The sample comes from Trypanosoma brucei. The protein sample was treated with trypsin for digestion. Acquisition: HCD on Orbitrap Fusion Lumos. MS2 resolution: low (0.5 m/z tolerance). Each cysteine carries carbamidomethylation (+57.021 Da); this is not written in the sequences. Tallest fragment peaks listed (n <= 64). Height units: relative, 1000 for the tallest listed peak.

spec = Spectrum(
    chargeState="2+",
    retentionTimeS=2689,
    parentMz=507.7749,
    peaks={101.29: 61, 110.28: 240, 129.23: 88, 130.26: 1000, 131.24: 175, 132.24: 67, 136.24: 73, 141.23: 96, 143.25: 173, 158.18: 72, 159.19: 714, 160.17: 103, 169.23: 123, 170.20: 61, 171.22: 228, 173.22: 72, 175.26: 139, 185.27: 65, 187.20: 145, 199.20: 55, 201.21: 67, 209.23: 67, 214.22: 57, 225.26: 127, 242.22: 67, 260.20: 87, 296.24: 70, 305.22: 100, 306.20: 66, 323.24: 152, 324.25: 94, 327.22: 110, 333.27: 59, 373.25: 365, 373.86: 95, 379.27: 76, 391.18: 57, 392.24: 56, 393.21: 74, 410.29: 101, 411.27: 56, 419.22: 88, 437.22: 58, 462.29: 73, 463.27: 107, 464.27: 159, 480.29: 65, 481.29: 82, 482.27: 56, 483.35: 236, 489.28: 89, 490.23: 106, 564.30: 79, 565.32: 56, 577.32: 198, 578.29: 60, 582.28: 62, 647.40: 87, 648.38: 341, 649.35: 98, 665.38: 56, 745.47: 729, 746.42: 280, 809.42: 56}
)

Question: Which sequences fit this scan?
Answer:
- GLVPALCER (0.99)

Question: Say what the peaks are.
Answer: a2 at 143.25 | y1-NH3 at 158.18 | b2 at 171.22 | y1 at 175.26 | a3 at 242.22 | y6(2+) at 373.25 | y3 at 464.27 | y4 at 577.32 | y4+i at 578.29 | y5 at 648.38 | y5+i at 649.35 | y6 at 745.47 | y6+i at 746.42